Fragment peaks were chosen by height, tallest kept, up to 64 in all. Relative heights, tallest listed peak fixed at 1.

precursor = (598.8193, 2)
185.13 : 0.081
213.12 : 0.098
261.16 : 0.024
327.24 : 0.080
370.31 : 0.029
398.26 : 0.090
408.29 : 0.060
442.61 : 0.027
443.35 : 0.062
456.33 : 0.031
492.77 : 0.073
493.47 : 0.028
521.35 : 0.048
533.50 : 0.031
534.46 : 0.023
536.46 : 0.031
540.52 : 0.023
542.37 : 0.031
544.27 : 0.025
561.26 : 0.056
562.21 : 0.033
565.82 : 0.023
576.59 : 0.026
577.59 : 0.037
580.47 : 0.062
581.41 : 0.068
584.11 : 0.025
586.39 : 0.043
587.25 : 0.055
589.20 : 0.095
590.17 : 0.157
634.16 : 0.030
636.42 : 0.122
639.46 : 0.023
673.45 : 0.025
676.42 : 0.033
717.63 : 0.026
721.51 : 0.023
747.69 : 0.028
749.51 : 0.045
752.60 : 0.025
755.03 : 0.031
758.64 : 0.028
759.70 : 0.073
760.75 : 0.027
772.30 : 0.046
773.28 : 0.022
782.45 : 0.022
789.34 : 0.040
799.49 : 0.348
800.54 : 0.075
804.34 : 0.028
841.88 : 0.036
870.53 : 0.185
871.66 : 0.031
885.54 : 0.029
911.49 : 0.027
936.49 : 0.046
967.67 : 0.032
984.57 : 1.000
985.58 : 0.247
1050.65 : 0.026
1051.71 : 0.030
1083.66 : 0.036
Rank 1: IVNAYDLFNK
Assignment confidence: 0.99
Modifications: none
Chemical formula: C56H85N13O16
Calculated monoisotopic mass: 1195.6237 Da
Precursor mass error: +0.3 ppm
Matched intensity: 67%
Bond coverage: 9 of 9
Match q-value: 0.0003
Protein match: Vitamin B12-dependent ribonucleotide reductase (CD630_12610, Q18BC3)
Order not fixed by the main ion series: none
Fragment annotation:
185.13 : 0.081 <a2>
213.12 : 0.098 <b2>
261.16 : 0.024 <y2>
327.24 : 0.080 <b3>
370.31 : 0.029 <a4>
398.26 : 0.090 <b4>
408.29 : 0.060 <y3>
442.61 : 0.027 <unknown>
443.35 : 0.062 <unknown>
456.33 : 0.031 <unknown>
492.77 : 0.073 <unknown>
493.47 : 0.028 <unknown>
521.35 : 0.048 <y4>
533.50 : 0.031 <unknown>
534.46 : 0.023 <unknown>
536.46 : 0.031 <unknown>
540.52 : 0.023 <unknown>
542.37 : 0.031 <unknown>
544.27 : 0.025 <b5-17>
561.26 : 0.056 <b5>
562.21 : 0.033 <unknown>
565.82 : 0.023 <unknown>
576.59 : 0.026 <unknown>
577.59 : 0.037 <unknown>
580.47 : 0.062 <unknown>
581.41 : 0.068 <unknown>
584.11 : 0.025 <unknown>
586.39 : 0.043 <unknown>
587.25 : 0.055 <unknown>
589.20 : 0.095 <unknown>
590.17 : 0.157 <prec-18^2>
634.16 : 0.030 <unknown>
636.42 : 0.122 <y5>
639.46 : 0.023 <unknown>
673.45 : 0.025 <unknown>
676.42 : 0.033 <b6>
717.63 : 0.026 <unknown>
721.51 : 0.023 <unknown>
747.69 : 0.028 <unknown>
749.51 : 0.045 <unknown>
752.60 : 0.025 <unknown>
755.03 : 0.031 <unknown>
758.64 : 0.028 <unknown>
759.70 : 0.073 <unknown>
760.75 : 0.027 <unknown>
772.30 : 0.046 <unknown>
773.28 : 0.022 <unknown>
782.45 : 0.022 <y6-17>
789.34 : 0.040 <b7>
799.49 : 0.348 <y6>
800.54 : 0.075 <y6 13C>
804.34 : 0.028 <unknown>
841.88 : 0.036 <unknown>
870.53 : 0.185 <y7>
871.66 : 0.031 <y7 13C>
885.54 : 0.029 <unknown>
911.49 : 0.027 <unknown>
936.49 : 0.046 <b8>
967.67 : 0.032 <unknown>
984.57 : 1.000 <y8>
985.58 : 0.247 <y8 13C>
1050.65 : 0.026 <b9>
1051.71 : 0.030 <unknown>
1083.66 : 0.036 <y9>

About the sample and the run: The sample under study is from Clostridioides difficile 630. Experimental condition: strain: 630Δerm; material: cells; extract: cytosolic protein fraction; medium: brain heart infusion (BHI) complex medium; time: late exponential phase; internal standard: 15N-labelled cells grown on 15N-CDCM. Digestion: trypsin. Spectra were recorded on LTQ Orbitrap Velos using CID fragmentation. Fragments were measured at unit resolution, so match them within 0.5 m/z.